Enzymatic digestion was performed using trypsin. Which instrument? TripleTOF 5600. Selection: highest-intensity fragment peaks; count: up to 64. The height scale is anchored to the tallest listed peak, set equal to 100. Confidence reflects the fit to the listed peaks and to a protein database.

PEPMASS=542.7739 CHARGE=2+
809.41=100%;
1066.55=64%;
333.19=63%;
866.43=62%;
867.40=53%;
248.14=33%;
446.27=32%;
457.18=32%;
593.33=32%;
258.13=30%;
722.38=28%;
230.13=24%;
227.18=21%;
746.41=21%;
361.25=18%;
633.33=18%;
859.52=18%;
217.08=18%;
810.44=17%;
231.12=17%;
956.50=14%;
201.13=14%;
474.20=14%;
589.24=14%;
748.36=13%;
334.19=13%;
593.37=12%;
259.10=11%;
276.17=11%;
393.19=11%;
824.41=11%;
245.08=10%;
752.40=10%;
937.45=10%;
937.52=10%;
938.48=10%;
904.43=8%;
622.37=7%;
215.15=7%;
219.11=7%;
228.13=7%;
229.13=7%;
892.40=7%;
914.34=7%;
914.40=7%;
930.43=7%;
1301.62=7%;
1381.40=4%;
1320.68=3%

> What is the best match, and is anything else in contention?
  QFSEFLGTR [99%]

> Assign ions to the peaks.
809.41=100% [y7];
1066.55=64% [unassigned];
333.19=63% [y3];
866.43=62% [unassigned];
867.40=53% [unassigned];
248.14=33% [a2];
446.27=32% [y4];
457.18=32% [unassigned];
593.33=32% [y5];
258.13=30% [unassigned];
722.38=28% [y6];
230.13=24% [unassigned];
227.18=21% [unassigned];
746.41=21% [unassigned];
361.25=18% [unassigned];
633.33=18% [unassigned];
859.52=18% [unassigned];
217.08=18% [unassigned];
810.44=17% [unassigned];
231.12=17% [unassigned];
956.50=14% [y8];
201.13=14% [unassigned];
474.20=14% [b4-18];
589.24=14% [unassigned];
748.36=13% [unassigned];
334.19=13% [unassigned];
593.37=12% [unassigned];
259.10=11% [unassigned];
276.17=11% [y2];
393.19=11% [unassigned];
824.41=11% [unassigned];
245.08=10% [unassigned];
752.40=10% [unassigned];
937.45=10% [unassigned];
937.52=10% [unassigned];
938.48=10% [y8-18];
904.43=8% [unassigned];
622.37=7% [unassigned];
215.15=7% [unassigned];
219.11=7% [unassigned];
228.13=7% [unassigned];
229.13=7% [unassigned];
892.40=7% [unassigned];
914.34=7% [unassigned];
914.40=7% [unassigned];
930.43=7% [unassigned];
1301.62=7% [unassigned];
1381.40=4% [unassigned];
1320.68=3% [unassigned]

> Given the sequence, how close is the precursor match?
The expected m/z is 542.7747, making the error -1.5 ppm.

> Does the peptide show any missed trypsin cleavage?
It has none.

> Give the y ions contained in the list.
y2, y3, y4, y5, y6, y7 and y8.

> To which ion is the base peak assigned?
That's y7 at m/z 809.41, in other words the last 7 residues (SEFLGTR), charge 1+.